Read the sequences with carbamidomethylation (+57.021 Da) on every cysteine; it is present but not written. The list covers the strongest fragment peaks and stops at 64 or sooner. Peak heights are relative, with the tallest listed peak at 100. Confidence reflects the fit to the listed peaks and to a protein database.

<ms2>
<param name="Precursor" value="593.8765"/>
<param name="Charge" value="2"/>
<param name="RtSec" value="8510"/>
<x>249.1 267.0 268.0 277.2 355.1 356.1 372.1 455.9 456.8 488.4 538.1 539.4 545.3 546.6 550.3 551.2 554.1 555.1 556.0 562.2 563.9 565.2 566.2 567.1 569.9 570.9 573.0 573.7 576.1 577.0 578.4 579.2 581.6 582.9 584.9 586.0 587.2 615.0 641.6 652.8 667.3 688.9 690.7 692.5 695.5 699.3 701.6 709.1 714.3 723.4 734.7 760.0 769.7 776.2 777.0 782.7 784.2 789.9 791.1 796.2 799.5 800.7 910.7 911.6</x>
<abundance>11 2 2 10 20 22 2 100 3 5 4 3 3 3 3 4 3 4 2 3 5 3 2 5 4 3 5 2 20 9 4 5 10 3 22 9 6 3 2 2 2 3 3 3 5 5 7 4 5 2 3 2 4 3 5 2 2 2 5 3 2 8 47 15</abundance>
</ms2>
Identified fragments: nothing assigned
Top hit: no reliable match
Observed mass: 1185.738 Da

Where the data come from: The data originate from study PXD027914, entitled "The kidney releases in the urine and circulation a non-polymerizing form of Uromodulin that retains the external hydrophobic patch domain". The analysed material came from Homo sapiens. Digestion was done with trypsin. Fragmentation was done with CID. Fragment m/z values are accurate only to about 0.5.